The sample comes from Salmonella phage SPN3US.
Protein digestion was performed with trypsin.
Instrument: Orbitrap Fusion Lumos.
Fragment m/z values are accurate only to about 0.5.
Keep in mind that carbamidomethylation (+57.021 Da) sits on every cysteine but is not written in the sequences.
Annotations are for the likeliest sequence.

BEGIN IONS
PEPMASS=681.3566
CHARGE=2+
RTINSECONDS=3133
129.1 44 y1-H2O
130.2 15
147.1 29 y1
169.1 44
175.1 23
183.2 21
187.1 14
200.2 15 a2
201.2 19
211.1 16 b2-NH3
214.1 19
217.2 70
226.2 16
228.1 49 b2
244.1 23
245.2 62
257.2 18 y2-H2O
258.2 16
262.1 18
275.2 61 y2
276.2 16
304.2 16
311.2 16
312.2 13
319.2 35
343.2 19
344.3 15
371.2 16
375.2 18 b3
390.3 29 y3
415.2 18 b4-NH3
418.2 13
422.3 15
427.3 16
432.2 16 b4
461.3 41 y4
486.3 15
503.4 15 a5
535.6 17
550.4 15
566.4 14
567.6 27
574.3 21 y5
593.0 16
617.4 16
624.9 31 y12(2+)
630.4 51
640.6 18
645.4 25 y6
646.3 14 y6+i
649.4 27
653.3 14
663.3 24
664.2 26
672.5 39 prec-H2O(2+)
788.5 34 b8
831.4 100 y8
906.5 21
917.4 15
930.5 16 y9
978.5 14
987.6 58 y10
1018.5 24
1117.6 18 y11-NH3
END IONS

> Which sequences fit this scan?
1. LNM[Oxidation]GVGEAIADKK	high, 99%

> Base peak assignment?
What appears at m/z 831.4 is y8, namely the last 8 residues (GEAIADKK), charge 1+.

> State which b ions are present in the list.
b2, b3, b4 and b8.

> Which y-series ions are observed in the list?
y1, y2, y3, y4, y5, y6, y8, y9, y10 and y12.